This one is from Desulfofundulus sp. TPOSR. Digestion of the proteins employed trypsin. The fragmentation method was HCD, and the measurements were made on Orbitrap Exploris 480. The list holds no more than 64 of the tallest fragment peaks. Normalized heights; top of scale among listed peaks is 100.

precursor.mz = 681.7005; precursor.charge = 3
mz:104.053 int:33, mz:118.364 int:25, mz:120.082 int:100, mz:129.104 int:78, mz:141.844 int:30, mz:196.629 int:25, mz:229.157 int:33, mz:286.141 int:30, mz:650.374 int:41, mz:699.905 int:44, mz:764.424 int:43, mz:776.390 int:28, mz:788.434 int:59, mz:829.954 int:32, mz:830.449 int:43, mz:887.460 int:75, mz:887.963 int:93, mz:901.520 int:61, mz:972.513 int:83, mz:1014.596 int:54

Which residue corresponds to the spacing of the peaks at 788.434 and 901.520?
A difference of 113.086 is observed; it matches leucine or isoleucine (L/I), residue mass 113.084.

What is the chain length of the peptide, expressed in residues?
Number of residues: 19.

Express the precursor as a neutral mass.
A neutral mass of 2042.080 Da follows from (m/z − 1.00728) × 3.

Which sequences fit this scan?
VGIDMEVGEVLLADRLGEK
ID confidence: 99%

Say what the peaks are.
104.053 Imm-M, 129.104 a2, 286.141 internal GID, 650.374 y12^2, 699.905 y13^2, 764.424 y14^2, 788.434 y7, 829.954 y15^2, 830.449 y15^2 isotope, 887.460 y16^2, 887.963 y16^2 isotope, 901.520 y8, 972.513 y18^2, 1014.596 y9

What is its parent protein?
NGG1p interacting factor NIF3 (GFC01_16190, A0A6N7IW49, Desulfofundulus thermobenzoicus), residues 75 to 93; number of other genes with the same peptide: 1.